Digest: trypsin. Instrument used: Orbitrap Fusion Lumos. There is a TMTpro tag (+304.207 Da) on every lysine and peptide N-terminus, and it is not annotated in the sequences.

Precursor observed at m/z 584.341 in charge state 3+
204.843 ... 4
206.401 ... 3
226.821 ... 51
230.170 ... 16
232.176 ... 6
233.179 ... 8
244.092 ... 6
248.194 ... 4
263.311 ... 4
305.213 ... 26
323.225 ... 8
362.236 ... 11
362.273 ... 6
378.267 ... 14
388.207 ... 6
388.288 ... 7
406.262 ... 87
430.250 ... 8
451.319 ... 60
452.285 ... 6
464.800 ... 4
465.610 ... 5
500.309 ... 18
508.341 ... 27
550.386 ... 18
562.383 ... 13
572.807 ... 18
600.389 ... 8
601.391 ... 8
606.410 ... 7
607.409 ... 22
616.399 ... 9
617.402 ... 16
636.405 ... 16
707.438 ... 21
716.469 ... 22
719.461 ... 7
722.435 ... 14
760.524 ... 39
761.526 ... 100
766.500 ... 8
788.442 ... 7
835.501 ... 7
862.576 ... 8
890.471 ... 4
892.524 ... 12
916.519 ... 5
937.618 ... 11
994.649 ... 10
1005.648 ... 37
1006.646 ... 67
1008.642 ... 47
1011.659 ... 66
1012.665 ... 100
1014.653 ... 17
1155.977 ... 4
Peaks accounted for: 451.319 = y(1)+ +K, 508.341 = y(2)+ +G, 607.409 = y(3)+ +V, 722.435 = y(4)+ +D, 430.250 = y(5)++ +H, 916.519 = y(6)+ +G, 452.285 = b(1)+ +F, 636.405 = b(3)+ +IA, 707.438 = b(4)+ +A, 835.501 = b(5)+ +Q, 892.524 = b(6)+ +G, 572.807 = b(8)++ +HD, 305.213 = whole tag
Ranked matches:
1) FIAAQGHDVGK: 99%
Chemical formula: C67[13C]14H129N17[15N]4O21; Share of listed intensity explained: 21%; Order taken from the database: I2-A3